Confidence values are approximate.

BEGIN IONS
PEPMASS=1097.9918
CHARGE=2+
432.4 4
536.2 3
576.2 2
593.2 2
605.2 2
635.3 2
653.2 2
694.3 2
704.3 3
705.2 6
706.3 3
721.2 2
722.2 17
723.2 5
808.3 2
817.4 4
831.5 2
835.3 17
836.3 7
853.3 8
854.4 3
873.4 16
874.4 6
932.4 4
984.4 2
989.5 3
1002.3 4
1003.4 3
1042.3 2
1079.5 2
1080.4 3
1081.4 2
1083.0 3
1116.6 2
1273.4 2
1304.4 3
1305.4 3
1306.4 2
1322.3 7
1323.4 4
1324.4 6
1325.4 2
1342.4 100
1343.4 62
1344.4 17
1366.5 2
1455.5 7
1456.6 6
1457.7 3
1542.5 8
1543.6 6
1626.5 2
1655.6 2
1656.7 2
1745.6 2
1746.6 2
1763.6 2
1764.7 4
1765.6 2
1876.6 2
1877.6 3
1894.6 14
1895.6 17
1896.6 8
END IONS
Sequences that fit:
- C(mmts)GFGELSLPENEPGSSIMPGK (0.90)
Modifications: methylthio (MMTS) blocking on C1; Calculated mass: 2193.9745 Da; Mass error: -2.5 ppm; Matched intensity: 77%; Backbone bonds with an ion: 8 of 20; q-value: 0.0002; Neutral mass: 2193.969 Da; Order taken from the database: C1-E5, P9-N11, P13-I17, P19-K21
Peak assignments:
653.2 → b(6)
722.2 → b(7)-H2O
723.2 → b(7)-H2O M+1
835.3 → b(8)-H2O
836.3 → b(8)-H2O M+1
853.3 → b(8)
854.4 → b(8) M+1
873.4 → y(9)
874.4 → y(9) M+1
984.4 → y(10)-H2O
1002.3 → y(10)
1003.4 → y(10) M+1
1304.4 → b(12)-H2O
1305.4 → b(12)-NH3
1306.4 → b(12)-NH3 M+1
1322.3 → b(12)
1323.4 → b(12) M+1
1324.4 → y(13)-H2O
1342.4 → y(13)
1343.4 → y(13) M+1
1455.5 → y(14)
1456.6 → y(14) M+1
1542.5 → y(15)
1543.6 → y(15) M+1
1655.6 → y(16)
1656.7 → y(16) M+1
1745.6 → b(17)-H2O
1763.6 → b(17)
1876.6 → b(18)-H2O
1877.6 → b(18)-NH3
1894.6 → b(18)
1895.6 → b(18) M+1

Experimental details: The sample comes from Bemisia tabaci. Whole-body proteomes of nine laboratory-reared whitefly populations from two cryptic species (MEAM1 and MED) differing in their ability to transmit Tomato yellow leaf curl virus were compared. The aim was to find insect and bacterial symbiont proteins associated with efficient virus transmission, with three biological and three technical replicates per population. Conditions of this sample: material: whole adult insects; medium: cotton seedlings. Proteins were digested with trypsin. Instrument: LTQ Orbitrap Velos. Low-resolution MS/MS; allow 0.5 m/z on fragment masses.